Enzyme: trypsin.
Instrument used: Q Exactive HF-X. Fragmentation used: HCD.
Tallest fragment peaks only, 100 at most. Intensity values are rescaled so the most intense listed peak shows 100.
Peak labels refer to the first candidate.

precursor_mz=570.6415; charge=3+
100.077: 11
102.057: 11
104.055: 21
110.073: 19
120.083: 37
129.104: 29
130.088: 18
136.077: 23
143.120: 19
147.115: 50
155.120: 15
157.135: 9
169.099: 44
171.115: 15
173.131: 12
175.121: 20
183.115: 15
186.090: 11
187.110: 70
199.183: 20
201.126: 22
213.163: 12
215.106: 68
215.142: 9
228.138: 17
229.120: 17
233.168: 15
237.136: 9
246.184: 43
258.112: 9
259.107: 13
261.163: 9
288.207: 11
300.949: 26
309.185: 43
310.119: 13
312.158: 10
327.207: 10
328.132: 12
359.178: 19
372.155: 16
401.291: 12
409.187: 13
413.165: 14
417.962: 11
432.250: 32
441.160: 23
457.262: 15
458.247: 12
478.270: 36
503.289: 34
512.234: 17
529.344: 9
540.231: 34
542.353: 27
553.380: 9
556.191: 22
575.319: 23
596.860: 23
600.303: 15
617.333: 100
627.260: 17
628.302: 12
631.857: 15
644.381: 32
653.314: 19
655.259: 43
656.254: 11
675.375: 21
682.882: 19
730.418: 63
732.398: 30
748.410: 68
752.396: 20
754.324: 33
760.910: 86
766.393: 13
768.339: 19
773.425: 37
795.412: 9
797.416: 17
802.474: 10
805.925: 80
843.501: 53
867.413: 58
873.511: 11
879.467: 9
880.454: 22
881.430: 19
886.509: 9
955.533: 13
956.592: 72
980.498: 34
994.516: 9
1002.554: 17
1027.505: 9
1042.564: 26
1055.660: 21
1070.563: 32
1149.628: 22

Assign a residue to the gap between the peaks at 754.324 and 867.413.
A residue mass of 113.084, that of leucine or isoleucine (L/I), matches the observed gap of 113.089.

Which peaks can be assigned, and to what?
147.115: y1 +K, 246.184: y2 +V, 432.250: y4 +GE, 503.289: y5 +A, 617.333: y6 +N, 730.418: y7 +I, 843.501: y8 +I, 956.592: y9 +I, 1055.660: y10 +V, 596.860: y11^2+ +H, 682.882: y13^2+ +GD, 748.410: y14^2+ +M, 805.925: y15^2+ +D, 215.106: b2 +VD, 655.259: b6, 328.132: b6^2+, 754.324: b7 +V, 867.413: b8 +I, 980.498: b9 +I, 129.104: y1-H2O, 130.088: y1-NH3, 600.303: y6-NH3, 797.416: y15-NH3^2+, 187.110: a2, 627.260: a6, 186.090: internal NA, 201.126: internal EV-CO, 213.163: internal VI, 228.138: internal IN, 229.120: internal EV, 237.136: internal HV, 258.112: internal AGE, 310.119: internal GDH, 372.155: internal NAGE, 409.187: internal GDHV, 441.160: internal MGDH, 102.057: E immonium, 104.055: M immonium, 110.073: H immonium

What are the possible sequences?
VDMGDHVIIINAGEVK (confident, 99%)

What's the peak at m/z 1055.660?
m/z 1055.660: y10, the last 10 residues (VIIINAGEVK), charge 1+.

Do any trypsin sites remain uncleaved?
Zero missed sites.

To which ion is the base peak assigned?
m/z 617.333, ion y6, the last 6 residues (NAGEVK), charge 1+.

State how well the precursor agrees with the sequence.
Calc. m/z 570.6345, error +12.2 ppm.